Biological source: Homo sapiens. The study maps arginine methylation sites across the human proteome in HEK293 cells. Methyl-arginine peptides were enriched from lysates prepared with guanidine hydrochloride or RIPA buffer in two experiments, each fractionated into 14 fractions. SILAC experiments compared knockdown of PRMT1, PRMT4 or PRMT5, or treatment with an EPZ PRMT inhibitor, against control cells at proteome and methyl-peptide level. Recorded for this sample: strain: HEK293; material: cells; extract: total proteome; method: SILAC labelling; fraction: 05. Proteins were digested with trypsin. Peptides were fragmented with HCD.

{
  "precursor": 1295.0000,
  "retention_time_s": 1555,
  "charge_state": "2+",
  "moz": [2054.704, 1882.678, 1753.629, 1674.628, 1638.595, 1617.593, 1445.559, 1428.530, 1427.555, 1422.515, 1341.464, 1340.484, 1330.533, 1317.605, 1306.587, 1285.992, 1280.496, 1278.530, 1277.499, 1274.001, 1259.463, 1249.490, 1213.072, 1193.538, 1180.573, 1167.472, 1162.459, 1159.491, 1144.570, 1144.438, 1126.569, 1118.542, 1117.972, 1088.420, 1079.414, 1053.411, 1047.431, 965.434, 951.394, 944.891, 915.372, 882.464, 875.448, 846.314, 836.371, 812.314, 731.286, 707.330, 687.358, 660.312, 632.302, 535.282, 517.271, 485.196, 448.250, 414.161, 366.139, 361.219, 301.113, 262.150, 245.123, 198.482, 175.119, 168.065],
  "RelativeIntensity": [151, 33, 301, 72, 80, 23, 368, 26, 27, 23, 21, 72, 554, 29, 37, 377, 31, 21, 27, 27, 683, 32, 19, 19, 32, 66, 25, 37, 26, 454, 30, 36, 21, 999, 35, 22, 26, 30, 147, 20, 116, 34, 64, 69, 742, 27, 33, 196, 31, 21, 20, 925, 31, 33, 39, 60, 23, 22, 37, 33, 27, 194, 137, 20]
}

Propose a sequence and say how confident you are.
  (+42.01)-AGQDAGC(+57.02)GRGGDDYSEDEGDSSVSR (0.99)

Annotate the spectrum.
m/z 175.119: y1
m/z 245.123: y2-NH3
m/z 262.150: y2
m/z 301.113: int. GQD
m/z 361.219: y3
m/z 414.161: b4
m/z 448.250: y4
m/z 485.196: b5
m/z 517.271: y5-H2O
m/z 535.282: y5
m/z 632.302: y6-H2O
m/z 707.330: y7
m/z 836.371: y8
m/z 915.372: b9
m/z 951.394: y9
m/z 1079.414: y21-H2O++
m/z 1088.420: y21++
m/z 1144.438: b12
m/z 1167.472: y11
m/z 1259.463: b13
m/z 1285.992: precursor-H2O++
m/z 1330.533: y12
m/z 1422.515: b14
m/z 1427.555: y13-H2O
m/z 1428.530: y13-NH3
m/z 1445.559: y13
m/z 1617.593: y15
m/z 1638.595: b16
m/z 1674.628: y16
m/z 1753.629: b17
m/z 1882.678: b18
m/z 2054.704: b20

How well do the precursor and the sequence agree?
Calculated m/z 1295.0049 implies an error of -3.8 ppm.

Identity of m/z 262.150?
The signal at m/z 262.150 is annotated y2: the last 2 residues (SR), charge 1+.